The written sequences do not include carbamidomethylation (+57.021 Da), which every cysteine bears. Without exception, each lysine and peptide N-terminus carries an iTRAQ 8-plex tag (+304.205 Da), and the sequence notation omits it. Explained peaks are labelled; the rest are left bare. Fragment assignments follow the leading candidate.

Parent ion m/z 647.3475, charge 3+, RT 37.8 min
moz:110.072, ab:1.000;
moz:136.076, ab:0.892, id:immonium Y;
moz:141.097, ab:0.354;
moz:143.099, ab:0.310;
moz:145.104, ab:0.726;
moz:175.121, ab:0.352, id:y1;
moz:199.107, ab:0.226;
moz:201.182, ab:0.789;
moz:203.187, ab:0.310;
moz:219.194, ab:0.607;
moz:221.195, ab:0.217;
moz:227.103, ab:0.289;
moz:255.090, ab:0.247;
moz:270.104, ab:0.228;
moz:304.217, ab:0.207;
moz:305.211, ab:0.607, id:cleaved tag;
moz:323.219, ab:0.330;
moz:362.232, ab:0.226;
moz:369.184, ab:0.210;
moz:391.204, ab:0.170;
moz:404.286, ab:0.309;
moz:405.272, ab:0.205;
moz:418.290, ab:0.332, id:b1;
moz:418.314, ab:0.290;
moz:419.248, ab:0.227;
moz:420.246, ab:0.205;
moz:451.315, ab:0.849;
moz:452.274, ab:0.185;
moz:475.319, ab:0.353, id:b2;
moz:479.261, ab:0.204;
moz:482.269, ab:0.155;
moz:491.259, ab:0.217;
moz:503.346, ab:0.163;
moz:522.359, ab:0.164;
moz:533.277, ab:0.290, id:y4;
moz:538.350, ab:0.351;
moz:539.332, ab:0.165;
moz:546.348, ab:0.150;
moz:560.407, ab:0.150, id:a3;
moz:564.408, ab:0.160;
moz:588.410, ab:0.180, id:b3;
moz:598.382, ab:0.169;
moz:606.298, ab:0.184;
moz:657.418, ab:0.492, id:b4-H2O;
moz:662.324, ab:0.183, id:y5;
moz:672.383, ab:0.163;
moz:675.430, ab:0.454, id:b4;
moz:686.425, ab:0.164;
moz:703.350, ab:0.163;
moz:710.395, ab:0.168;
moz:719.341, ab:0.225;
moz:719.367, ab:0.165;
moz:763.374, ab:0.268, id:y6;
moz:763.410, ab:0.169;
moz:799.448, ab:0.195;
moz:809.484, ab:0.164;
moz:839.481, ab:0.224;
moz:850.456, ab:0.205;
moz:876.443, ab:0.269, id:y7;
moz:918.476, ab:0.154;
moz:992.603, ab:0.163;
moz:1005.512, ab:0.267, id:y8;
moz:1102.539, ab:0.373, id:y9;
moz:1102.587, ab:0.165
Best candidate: LGISYPELTEMQVR
ID confidence: 0.99
Modified residues: only the fixed ones
Monoisotopic mass: 1939.0392 Da
Mass error: -9.5 ppm
Share of listed intensity explained: 29%
Bond coverage: 11 of 13
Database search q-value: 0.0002
Source protein: Pyruvate, phosphate dikinase (Ahy_B01g055796, A0A445AX60)
Precursor neutral mass: 1939.021 Da
Order taken from the database: M11-V13

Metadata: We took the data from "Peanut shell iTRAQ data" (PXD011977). Organism(s): Arachis hypogaea. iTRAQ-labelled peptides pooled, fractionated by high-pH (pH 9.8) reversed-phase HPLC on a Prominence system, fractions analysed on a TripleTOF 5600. The sample: run type: fraction series; material: shell; extract: high-pH reversed-phase peptide fraction; itraq channels: mixed treatment conditions. The digest was prepared with trypsin. The instrument used was TripleTOF 5600.